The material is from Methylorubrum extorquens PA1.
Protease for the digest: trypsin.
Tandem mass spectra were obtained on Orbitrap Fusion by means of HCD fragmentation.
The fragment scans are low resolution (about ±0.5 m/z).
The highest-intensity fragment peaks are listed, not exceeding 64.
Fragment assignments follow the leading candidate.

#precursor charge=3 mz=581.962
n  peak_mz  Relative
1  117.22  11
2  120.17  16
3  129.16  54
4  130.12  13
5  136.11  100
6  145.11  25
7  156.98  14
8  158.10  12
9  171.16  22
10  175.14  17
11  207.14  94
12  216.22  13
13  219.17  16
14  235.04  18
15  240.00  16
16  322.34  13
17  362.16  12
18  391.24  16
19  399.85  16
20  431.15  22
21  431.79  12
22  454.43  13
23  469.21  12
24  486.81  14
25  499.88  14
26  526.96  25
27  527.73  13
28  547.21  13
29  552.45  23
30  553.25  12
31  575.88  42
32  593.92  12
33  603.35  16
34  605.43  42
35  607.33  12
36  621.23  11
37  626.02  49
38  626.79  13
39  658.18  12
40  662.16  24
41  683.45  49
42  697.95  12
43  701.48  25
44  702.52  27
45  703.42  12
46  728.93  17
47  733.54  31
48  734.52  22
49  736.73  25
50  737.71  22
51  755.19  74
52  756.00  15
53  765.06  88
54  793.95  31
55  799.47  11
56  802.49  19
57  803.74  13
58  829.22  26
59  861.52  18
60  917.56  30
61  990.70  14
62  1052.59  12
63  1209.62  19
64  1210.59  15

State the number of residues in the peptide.
Length: 15 residues.

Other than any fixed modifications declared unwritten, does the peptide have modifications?
Nope.

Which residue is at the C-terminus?
R = arginine.

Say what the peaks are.
- 120.17: imm(F)
- 136.11: imm(Y)
- 145.11: b2+
- 175.14: y1+
- 216.22: b3+
- 431.15: y7++
- 552.45: y9++
- 575.88: prec-H2O+++
- 626.02: y10++
- 683.45: y11++
- 733.54: y6+
- 765.06: y12++
- 829.22: y14++
- 861.52: y7+
- 990.70: y8+

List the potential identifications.
1) SGAYDFIEKPFKADR - secure, 99%

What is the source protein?
Two component, sigma54 specific, transcriptional regulator, Fis family (Mchl_3050, B7KRF2), residues 97 to 111.

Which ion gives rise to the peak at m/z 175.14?
It is y1+ at m/z 175.14: the last residue (R), charge 1+.

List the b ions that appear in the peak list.
b2 and b3.